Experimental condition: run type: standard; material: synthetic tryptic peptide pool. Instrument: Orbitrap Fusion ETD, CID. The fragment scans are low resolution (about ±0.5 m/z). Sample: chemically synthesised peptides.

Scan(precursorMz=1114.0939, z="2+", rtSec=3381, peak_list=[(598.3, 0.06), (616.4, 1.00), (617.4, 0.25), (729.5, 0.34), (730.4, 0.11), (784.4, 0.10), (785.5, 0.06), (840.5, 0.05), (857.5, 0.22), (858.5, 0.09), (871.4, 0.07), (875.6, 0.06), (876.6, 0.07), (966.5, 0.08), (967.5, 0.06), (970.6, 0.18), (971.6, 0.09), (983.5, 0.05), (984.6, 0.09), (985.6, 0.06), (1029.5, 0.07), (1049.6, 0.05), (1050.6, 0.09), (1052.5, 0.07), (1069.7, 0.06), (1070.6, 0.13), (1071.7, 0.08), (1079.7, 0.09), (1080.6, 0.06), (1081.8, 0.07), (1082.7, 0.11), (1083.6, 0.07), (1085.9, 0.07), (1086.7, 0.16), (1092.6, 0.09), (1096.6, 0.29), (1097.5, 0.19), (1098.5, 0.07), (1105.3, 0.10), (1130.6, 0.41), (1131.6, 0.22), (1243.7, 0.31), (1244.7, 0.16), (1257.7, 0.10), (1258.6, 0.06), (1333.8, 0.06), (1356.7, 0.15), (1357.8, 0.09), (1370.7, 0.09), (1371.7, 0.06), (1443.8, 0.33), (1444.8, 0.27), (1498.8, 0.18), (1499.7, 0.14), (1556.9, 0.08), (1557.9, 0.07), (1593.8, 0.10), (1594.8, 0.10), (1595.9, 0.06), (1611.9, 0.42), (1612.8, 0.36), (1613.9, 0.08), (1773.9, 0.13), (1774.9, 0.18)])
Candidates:
#1 PTAALGC[+57.0215]ISLLC[+57.0215]LQLPGSLSR | 90%
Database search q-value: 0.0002
Precursor neutral mass: 2226.173 Da
Termini: one end was not made by the enzyme
Annotation: 616.4 y6, 729.5 y7, 857.5 y8, 970.6 y9, 1130.6 y10, 1243.7 y11, 1356.7 y12, 1443.8 y13, 1556.9 y14, 1773.9 y16, 784.4 b8, 871.4 b9, 984.6 b10, 1257.7 b12, 1370.7 b13, 1498.8 b14, 1611.9 b15, 598.3 y6-H2O, 840.5 y8-NH3, 966.5 b10-H2O, 1079.7 b11-H2O, 1593.8 b15-H2O, 1069.7 a11, 1105.3 p-H2O++, 617.4 y6 M+1, 730.4 y7 M+1, 785.5 b8 M+1, 858.5 y8 M+1, 967.5 b10-H2O M+1, 971.6 y9 M+1, 985.6 b10 M+1, 1080.6 b11-H2O M+1, 1131.6 y10 M+1, 1244.7 y11 M+1, 1258.6 b12 M+1, 1357.8 y12 M+1, 1371.7 b13 M+1, 1444.8 y13 M+1, 1499.7 b14 M+1, 1557.9 y14 M+1, 1612.8 b15 M+1, 1774.9 y16 M+1